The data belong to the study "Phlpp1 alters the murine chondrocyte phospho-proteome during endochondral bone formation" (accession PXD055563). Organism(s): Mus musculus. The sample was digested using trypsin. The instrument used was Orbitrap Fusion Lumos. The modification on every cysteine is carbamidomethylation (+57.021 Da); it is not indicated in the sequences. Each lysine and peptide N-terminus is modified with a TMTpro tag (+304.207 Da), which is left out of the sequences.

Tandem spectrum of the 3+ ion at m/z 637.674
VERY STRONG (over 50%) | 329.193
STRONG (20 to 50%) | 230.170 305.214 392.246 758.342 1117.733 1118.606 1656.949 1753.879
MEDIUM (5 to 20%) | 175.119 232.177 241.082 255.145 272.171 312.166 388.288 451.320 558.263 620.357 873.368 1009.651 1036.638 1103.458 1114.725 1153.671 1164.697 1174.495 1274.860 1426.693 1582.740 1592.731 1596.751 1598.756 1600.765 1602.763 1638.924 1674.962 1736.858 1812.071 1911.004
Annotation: 175.12 [y_1], 255.15 [y_2-NH3], 272.17 [y_2], 305.21 [whole tag], 312.17 [y_3-NH3], 329.19 [y_3], 558.26 [y_6], 758.34 [y_8], 873.37 [y_9], 1103.46 [y_11], 1153.67 [b_5], 1174.50 [y_12], 1911.00 [prec]
Call: KATEDAEGGDGPR
Conf.: 0.99
Modifications: only the fixed ones
Backbone bonds with an ion: 8 of 12
Source protein: Arginine/serine-rich protein PNISR (Pnisr, A2AJT4)
Order taken from the database: T3-E4, A6-E7, G8-D10